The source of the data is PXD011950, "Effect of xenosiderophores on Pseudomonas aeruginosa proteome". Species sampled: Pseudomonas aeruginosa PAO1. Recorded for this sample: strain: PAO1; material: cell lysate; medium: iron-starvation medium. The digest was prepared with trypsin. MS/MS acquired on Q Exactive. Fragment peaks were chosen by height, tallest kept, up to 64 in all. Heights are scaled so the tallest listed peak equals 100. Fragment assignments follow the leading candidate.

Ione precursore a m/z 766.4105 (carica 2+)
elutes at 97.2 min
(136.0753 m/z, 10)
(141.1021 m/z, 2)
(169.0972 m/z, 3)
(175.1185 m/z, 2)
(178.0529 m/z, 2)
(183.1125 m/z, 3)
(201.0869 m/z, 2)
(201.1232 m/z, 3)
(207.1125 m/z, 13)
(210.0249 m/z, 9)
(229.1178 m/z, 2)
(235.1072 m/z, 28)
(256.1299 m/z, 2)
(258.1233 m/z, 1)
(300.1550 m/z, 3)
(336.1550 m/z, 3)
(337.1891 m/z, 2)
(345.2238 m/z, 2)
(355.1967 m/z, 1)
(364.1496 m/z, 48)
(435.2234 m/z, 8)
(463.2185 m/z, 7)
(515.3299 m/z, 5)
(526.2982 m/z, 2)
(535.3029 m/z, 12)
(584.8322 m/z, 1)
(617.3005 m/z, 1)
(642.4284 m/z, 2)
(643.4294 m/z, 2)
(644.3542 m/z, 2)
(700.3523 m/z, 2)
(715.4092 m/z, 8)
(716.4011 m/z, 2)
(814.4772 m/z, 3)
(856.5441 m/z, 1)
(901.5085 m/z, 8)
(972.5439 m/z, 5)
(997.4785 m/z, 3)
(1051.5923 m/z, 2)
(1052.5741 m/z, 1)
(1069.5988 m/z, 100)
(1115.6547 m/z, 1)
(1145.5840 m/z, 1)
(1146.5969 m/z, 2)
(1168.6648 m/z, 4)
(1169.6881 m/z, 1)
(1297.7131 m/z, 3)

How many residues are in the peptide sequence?
It has 15 residues.

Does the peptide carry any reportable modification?
None to report.

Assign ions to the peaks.
y1 175.1185; y3 345.2238; y5 515.3299; y7 715.4092; y8 814.4772; y9 901.5085; y10 972.5439; y11 1069.5988; y11++ 535.3029; y12 1168.6648; y12++ 584.8322; y13 1297.7131; b2 235.1072; b3 364.1496; b4 463.2185; y11-H2O 1051.5923; y11-NH3 1052.5741; y11-H2O++ 526.2982; a2 207.1125; a3 336.1550; a4 435.2234; int PA-CO 141.1021; int PA 169.0972; int AE 201.0869; int EV-CO 201.1232; int EV 229.1178; int PAS 256.1299; int AEV 300.1550; int VPAS 355.1967; imm(Y) 136.0753

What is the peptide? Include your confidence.
YAEVPASVAEGIVAR (0.99)